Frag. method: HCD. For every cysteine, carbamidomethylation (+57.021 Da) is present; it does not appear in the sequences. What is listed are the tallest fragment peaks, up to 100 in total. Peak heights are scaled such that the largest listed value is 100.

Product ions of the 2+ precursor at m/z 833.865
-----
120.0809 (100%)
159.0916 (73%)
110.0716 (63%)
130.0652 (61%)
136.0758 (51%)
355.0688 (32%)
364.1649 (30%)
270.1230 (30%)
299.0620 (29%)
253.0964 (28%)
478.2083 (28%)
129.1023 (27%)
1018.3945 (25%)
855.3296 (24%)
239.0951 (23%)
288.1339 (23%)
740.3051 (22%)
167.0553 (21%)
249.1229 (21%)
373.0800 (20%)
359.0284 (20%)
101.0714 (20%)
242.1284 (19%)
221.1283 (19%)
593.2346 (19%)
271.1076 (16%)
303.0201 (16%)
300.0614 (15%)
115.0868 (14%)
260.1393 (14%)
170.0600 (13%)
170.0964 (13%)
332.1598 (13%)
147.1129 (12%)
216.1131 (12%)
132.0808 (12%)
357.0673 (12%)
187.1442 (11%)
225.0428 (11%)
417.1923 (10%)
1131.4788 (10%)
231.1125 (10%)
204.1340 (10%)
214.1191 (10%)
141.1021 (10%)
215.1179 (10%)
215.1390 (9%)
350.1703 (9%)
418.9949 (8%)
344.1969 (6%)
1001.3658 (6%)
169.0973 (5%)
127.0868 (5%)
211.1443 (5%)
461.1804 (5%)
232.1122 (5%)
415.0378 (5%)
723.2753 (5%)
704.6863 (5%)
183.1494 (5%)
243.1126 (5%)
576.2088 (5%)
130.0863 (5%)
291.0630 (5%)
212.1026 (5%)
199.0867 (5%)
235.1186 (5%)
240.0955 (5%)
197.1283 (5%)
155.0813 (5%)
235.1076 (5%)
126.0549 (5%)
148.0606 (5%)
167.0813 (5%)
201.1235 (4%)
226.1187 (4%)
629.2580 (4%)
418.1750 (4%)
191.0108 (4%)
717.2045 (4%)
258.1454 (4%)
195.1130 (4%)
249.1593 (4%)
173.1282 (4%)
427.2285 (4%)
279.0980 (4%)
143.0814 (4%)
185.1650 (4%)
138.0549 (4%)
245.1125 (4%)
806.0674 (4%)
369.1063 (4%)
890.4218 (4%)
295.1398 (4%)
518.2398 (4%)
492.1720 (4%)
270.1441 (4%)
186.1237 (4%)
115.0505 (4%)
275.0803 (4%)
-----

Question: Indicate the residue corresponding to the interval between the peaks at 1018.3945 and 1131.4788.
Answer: The gap is 113.0843, which matches leucine or isoleucine (L/I), residue mass 113.0841.

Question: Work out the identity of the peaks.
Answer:
imm. F	120.0809
y1-H2O	129.1023
y1-NH3	130.0863
imm. Y	136.0758
y1	147.1129
imm. W	159.0916
y2-H2O	186.1237
y2	204.1340
a2	260.1393
b2-H2O	270.1230
b2	288.1339
int TFT-H2O	332.1598
int TFT	350.1703
y3	364.1649
b3-H2O	417.1923
y4-NH3	461.1804
y4	478.2083
int DFDN	492.1720
b4-H2O	518.2398
y5-NH3	576.2088
y5	593.2346
y6-NH3	723.2753
y6	740.3051
y7	855.3296
y8-NH3	1001.3658
y8	1018.3945
y9	1131.4788

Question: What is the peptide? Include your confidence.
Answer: WTFTLYDFDNCGK - 99%

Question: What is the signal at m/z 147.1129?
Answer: The ion y1 gives the peak at m/z 147.1129; it corresponds to the last residue (K), charge 1+.